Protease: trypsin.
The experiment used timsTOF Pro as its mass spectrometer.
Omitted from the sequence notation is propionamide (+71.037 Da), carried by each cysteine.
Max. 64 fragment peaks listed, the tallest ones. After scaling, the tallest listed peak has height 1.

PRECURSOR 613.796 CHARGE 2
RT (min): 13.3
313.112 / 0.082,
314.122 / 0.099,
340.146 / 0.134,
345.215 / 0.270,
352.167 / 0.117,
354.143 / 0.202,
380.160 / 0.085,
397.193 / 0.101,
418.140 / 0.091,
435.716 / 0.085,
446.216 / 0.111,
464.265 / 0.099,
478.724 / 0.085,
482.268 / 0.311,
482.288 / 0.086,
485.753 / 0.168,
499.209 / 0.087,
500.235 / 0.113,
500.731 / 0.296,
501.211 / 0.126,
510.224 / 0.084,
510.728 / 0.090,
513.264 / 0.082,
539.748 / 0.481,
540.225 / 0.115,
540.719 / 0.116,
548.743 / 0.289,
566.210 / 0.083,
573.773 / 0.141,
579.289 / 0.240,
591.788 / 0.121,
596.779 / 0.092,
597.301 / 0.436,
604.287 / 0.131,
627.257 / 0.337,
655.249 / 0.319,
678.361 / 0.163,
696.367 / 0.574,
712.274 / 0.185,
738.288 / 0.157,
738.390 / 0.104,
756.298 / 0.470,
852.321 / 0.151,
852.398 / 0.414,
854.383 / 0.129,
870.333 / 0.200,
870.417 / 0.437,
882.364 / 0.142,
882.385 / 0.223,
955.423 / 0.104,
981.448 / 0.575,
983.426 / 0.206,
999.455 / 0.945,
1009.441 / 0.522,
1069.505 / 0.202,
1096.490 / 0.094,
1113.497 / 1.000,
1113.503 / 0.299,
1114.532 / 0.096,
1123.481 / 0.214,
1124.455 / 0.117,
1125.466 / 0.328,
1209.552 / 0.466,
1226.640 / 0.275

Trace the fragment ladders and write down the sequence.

From precursor m/z 613.796 and charge 2+, the neutral mass comes to 1225.577 Da.

Series: y; read from: C-terminus; start: water plus a proton (19.018):
y? 345.215: +326.197 = residues not identified by this step
y? 482.268: +137.053 = H
y? 597.301: +115.033 = D
y? 696.367: +99.066 = V
y? 870.417: +174.050 = C(+71.04)
y? 999.455: +129.038 = E
y? 1113.497: +114.042 = N
MH+ minus the last y ion: 113.09 = L/I

b series | from N-terminus | start H+ (1.007):
b? 882.385: +881.378 = residues not identified by this step
b? 983.426: +101.041 = T
Gap from the last b ion to MH+ - H2O: 225.15 = maybe K + P; order not shown

Together the steps give LNECVDHT[225.15 Da], with each open stretch written as its mass. Read L as L or I.

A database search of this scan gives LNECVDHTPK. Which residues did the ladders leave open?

225.15 Da is PK, whose residues add up to 225.148.
The peptide's calculated mass is 1225.576 Da.

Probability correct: 99%
Ion assignments:
- 1113.50: y9
- 999.46: y8
- 981.45: y8-H2O
- 696.37: y6
- 870.42: y7
- 597.30: y5
- 852.40: y7-H2O
- 482.27: y4
- 548.74: y9-NH3++
- 345.22: y3
- 579.29: y5-H2O
- 882.39: b7
- 983.43: b8
- 354.14: int(DHT)
- 678.36: y6-H2O
- 340.15: b3-NH3
- 854.38: a7
- 500.24: y8++
- 464.27: y4-H2O
- 1096.49: y9-NH3
- 418.14: int(NEC)
- 435.72: y7++